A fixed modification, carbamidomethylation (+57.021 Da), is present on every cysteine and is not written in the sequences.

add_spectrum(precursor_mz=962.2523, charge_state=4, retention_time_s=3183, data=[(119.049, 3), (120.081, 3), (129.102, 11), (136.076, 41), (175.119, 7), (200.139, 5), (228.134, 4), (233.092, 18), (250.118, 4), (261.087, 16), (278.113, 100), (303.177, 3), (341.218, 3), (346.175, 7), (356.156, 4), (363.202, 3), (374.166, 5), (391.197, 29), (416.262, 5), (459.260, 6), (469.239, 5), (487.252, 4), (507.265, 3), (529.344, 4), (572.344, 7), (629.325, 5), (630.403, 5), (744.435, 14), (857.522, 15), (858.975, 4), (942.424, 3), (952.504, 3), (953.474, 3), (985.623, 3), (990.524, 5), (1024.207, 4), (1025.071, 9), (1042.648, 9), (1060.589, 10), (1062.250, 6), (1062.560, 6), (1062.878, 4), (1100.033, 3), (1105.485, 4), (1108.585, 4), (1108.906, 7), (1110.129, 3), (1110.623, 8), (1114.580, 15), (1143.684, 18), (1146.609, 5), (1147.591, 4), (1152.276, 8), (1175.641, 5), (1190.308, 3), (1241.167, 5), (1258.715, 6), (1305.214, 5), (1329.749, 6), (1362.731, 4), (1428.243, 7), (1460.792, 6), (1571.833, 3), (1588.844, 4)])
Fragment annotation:
  175.12 y1+ +R
  303.18 y2+ +Q
  416.26 y3+ +L
  529.34 y4+ +L
  630.40 y5+ +T
  744.44 y6+ +N
  857.52 y7+ +L
  985.62 y8+ +K
  1042.65 y9+ +G
  1143.68 y10+ +T
  572.34 y10++
  1258.72 y11+ +D
  1329.75 y12+ +A
  1460.79 y13+ +M
  1588.84 y14+ +Q
  858.98 y15++ +K
  1025.07 y18++ +GFK
  1060.59 y19++ +A
  1110.13 y20++ +V
  1175.64 y21++ +M
  1241.17 y22++ +M
  1305.21 y23++ +K
  1362.73 y24++ +D
  1428.24 y25++ +M
  952.50 y25+++
  1114.58 y30+++
  1152.28 y31+++ +L
  278.11 b2+ +YN
  391.20 b3+ +I
  990.52 b9+
  1571.83 y14-NH3+
  261.09 b2-NH3+
  374.17 b3-NH3+
  487.25 b4-NH3+
  250.12 a2+
  363.20 a3+
  200.14 internal-NI-CO
  228.13 internal-NI
  341.22 internal-NIL
  120.08 F immonium
  136.08 Y immonium
  1110.62 y20++ isotope
What it could be:
- YNILGTNTIMDKMMVAGFKKQMADTGKLNTLLQR picked at isotope +1 | probable
Molecular formula: C167H282N46O49S4
Calculated mass: 3843.9872 Da
Cleavages seen: 26 of 33
Observed mass: 3844.980 Da (M+1 peak)
Order not shown by the fragments: Y1-N2, G5-I9, G17-K19

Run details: The sample was obtained from Homo sapiens. Proteins were digested with trypsin. Precursor fragmentation: HCD.